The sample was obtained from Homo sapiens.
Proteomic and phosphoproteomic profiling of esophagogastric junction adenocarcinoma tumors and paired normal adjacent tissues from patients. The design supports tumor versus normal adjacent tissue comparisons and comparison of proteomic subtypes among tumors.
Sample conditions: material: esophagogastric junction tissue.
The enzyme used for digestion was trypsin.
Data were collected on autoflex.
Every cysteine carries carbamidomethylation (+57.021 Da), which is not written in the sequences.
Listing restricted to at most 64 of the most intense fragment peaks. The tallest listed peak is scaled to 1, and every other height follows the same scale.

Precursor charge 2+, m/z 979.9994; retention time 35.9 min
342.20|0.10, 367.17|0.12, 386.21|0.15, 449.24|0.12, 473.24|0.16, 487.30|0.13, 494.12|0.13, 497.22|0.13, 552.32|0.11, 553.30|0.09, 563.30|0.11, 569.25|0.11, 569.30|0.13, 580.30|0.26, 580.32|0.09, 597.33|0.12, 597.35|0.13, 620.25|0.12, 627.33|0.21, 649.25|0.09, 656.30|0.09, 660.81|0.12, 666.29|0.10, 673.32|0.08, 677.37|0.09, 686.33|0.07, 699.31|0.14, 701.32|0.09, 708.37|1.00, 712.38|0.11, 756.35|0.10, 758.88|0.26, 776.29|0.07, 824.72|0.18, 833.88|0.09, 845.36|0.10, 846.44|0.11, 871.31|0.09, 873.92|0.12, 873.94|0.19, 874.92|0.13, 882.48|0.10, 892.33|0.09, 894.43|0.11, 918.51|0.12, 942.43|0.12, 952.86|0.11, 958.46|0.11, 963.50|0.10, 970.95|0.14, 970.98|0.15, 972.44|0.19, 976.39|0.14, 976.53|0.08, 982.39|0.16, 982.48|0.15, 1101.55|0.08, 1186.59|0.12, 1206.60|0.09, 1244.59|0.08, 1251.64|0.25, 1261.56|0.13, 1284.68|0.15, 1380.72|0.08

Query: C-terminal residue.
R = arginine.

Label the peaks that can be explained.
342.20  b3
367.17  int THQ
386.21  y4
580.30  b5
708.37  b6
758.88  y13 2+
873.92  y15 2+
918.51  b8
942.43  y8
970.98  precursor-H2O 2+
1251.64  y11

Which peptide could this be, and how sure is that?
IVETHQPIVETYYGPGR
Reliability: very strong

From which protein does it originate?
Conserved oligomeric Golgi complex subunit 4 (COG4, Q9H9E3), residues 282 to 298.

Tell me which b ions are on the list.
b3, b5, b6 and b8.

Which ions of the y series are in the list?
y4, y8, y11, y13 and y15.

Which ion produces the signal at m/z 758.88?
The annotation at m/z 758.88 is y13 2+, which stands for the last 13 residues (HQPIVETYYGPGR), charge 2+.